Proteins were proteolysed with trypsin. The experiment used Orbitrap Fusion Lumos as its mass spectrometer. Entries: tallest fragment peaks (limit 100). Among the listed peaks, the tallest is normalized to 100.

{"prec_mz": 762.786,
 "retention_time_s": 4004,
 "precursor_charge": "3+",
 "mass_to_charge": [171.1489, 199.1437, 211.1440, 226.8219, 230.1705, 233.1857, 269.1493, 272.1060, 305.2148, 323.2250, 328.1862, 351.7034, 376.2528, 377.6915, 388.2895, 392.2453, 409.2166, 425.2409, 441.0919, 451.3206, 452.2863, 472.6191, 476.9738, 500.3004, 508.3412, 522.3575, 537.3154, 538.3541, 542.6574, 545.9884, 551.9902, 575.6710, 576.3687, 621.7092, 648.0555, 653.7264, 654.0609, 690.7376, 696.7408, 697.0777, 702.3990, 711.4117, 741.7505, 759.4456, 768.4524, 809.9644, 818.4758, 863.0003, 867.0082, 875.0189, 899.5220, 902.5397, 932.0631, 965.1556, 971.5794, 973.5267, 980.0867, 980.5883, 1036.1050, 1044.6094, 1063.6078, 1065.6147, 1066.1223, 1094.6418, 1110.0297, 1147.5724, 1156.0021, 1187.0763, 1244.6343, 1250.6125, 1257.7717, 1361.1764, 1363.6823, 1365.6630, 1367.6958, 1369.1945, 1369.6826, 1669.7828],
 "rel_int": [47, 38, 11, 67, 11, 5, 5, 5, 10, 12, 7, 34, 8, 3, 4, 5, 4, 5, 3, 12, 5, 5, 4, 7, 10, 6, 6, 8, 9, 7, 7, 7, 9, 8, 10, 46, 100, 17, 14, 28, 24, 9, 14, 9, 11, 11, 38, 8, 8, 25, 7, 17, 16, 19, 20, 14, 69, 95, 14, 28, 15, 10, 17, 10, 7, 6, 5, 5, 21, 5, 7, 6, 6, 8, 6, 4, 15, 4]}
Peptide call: VVEPLITLAK[TMTpro]TDSVANRR (strong)
Bonds covered: 8 of 17
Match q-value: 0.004
Measured neutral mass: 2285.336 Da
Residues whose order the peaks leave open: T7-L8, A9-T11, S13-R18
Peak assignments:
  171.1489 a2
  199.1437 b2
  305.2148 whole tag
  328.1862 b3
  351.7034 y6 2+
  409.2166 y7 2+
  425.2409 b4
  653.7264 y15 3+
  654.0609 y15 3+ M+1
  696.7408 y16 3+
  697.0777 y16 3+ M+1
  702.3990 y6
  711.4117 y10 2+
  759.4456 y11-NH3 2+
  809.9644 y12-NH3 2+
  818.4758 y12 2+
  875.0189 y13 2+
  971.5794 y15-NH3 2+
  980.0867 y15 2+
  980.5883 y15 2+ M+1
  1044.6094 y16 2+